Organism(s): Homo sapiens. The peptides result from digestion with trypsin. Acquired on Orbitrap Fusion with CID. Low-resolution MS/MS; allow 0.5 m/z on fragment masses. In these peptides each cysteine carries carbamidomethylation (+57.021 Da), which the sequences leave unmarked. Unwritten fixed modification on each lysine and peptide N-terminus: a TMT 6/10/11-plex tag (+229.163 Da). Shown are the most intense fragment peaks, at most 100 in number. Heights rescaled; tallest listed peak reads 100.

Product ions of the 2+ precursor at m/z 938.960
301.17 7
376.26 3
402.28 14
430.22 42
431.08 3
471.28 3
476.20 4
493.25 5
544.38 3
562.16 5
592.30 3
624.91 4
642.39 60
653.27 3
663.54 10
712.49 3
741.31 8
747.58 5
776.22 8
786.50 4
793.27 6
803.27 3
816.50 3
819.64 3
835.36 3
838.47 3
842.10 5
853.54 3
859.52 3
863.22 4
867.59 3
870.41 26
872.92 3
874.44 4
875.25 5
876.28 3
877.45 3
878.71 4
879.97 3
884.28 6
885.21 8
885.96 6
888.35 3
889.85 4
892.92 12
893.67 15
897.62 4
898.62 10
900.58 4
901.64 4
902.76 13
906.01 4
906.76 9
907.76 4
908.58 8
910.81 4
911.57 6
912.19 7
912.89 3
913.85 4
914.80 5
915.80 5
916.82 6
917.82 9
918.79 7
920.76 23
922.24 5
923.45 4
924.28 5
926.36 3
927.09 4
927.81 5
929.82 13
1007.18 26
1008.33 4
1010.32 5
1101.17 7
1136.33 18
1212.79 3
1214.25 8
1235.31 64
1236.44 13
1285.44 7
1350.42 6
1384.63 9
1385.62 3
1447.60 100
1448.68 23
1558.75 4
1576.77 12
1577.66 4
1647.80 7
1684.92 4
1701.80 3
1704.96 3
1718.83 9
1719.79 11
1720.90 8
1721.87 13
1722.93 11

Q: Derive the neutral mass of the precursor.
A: Taking the proton mass 1.00728 off the m/z and then multiplying by 2 gives 1875.905 Da.

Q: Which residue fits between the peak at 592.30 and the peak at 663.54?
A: The residue mass of alanine (A) is 71.04, which matches the gap of 71.24.

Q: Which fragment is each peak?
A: 493.25: y4, 592.30: y5 +V, 663.54: y6 +A, 776.22: y7 +I, 1007.18: y9 +AC, 1136.33: y10 +E, 1235.31: y11 +V, 1447.60: y13 +PD, 1576.77: y14 +E, 301.17: b1 +A, 430.22: b2 +E, 642.39: b4 +PD, 741.31: b5 +V, 870.41: b6 +E, 1285.44: b10, 1384.63: b11 +V, 476.20: y4-NH3, 1558.75: y14-H2O, 402.28: a2, 929.82: prec-H2O²⁺, 431.08: b2 M+1, 1008.33: y9 M+1, 1236.44: y11 M+1, 1385.62: b11 M+1, 1448.68: y13 M+1, 1577.66: y14 M+1

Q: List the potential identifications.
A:
* AEPDVEACIAVCSAR, 99%